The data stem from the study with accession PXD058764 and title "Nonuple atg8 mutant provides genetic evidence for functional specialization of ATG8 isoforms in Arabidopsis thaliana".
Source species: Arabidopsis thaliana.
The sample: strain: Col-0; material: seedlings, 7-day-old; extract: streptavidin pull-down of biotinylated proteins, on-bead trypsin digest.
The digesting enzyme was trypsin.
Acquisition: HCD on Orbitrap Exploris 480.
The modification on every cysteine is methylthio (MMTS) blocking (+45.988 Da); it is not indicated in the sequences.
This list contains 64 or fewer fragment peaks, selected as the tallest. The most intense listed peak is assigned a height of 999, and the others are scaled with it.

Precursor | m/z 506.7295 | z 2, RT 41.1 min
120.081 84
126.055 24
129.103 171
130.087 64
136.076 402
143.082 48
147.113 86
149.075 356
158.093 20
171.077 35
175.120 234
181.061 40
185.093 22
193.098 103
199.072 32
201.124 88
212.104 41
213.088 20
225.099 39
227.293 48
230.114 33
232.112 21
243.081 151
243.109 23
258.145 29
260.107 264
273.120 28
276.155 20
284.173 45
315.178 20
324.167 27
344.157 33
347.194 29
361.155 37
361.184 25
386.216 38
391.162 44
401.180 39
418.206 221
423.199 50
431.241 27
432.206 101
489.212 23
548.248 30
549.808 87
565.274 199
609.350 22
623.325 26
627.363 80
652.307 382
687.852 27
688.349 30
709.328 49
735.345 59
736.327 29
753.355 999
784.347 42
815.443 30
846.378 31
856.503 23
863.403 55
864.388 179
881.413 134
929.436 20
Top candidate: MQTSFGADR (high)
Molecular formula: C41H65N13O15S; Precursor error: +0.1 ppm; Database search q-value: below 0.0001; Order not shown by the fragments: A7-D8
Annotation: 120.081 imm. F; 158.093 y1-NH3; 175.120 y1; 212.104 int QT-H2O; 230.114 int QT; 232.112 a2; 243.081 b2-NH3; 260.107 b2; 273.120 y2-NH3; 344.157 y3-NH3; 361.155 b3; 361.184 y3; 391.162 int FGAD; 401.180 y4-NH3; 418.206 y4; 432.206 y8-H2O 2+; 548.248 y5-NH3; 565.274 y5; 652.307 y6; 735.345 y7-H2O; 736.327 y7-NH3; 753.355 y7; 863.403 y8-H2O; 864.388 y8-NH3; 881.413 y8